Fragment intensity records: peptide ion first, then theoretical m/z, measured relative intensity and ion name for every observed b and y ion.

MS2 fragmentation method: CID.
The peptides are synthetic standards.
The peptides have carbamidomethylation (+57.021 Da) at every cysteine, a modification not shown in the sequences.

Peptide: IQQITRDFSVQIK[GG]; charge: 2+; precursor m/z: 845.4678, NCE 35
(261.156 23) (y1)
(370.208 3) (b3)
(370.724 12) (b6^2)
(374.240 30) (y2)
(428.238 6) (b7^2)
(483.293 2) (b4)
(502.298 15) (y3)
(545.288 1) (b9^2)
(584.340 2) (b5)
(594.822 2) (b10^2)
(601.367 9) (y4)
(658.852 12) (b11^2)
(688.399 15) (y5)
(715.394 7) (b12^2)
(724.896 7) (y11^2)
(740.441 9) (b6)
(788.926 64) (y12^2)
(835.467 6) (y6)
(855.468 11) (b7)
(950.494 4) (y7)
(1002.537 28) (b8)
(1089.569 18) (b9)
(1106.595 5) (y8)
(1188.637 100) (b10)
(1207.643 9) (y9)
(1316.696 48) (b11)
(1320.727 4) (y10)
(1429.780 64) (b12)
(1448.786 4) (y11)

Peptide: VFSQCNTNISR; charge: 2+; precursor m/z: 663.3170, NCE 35
(247.144 19) (b2)
(262.151 50) (y2)
(334.176 6) (b3)
(375.235 17) (y3)
(432.703 6) (y7^2)
(462.235 8) (b4)
(489.278 27) (y4)
(496.733 17) (y8^2)
(540.249 100) (y9^2)
(590.326 19) (y5)
(613.783 27) (y10^2)
(622.265 10) (b5)
(704.369 27) (y6)
(736.308 6) (b6)
(837.356 4) (b7)
(864.399 83) (y7)
(951.399 6) (b8)
(992.458 19) (y8)
(1064.483 23) (b9)
(1079.490 62) (y9)
(1151.515 8) (b10)

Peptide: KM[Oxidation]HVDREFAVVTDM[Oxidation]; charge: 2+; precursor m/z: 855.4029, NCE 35
(276.138 1) (b2)
(281.080 3) (y2)
(382.128 12) (y3)
(481.196 18) (y4)
(512.265 1) (b4)
(530.256 3) (b8^2)
(565.774 4) (b9^2)
(580.265 6) (y5)
(615.308 19) (b10^2)
(627.292 10) (b5)
(649.308 1) (y11^2)
(651.302 7) (y6)
(664.843 32) (b11^2)
(715.366 18) (b12^2)
(717.838 3) (y12^2)
(772.880 100) (b13^2)
(783.393 4) (b6)
(791.355 86) (y13^2)
(798.370 4) (y7)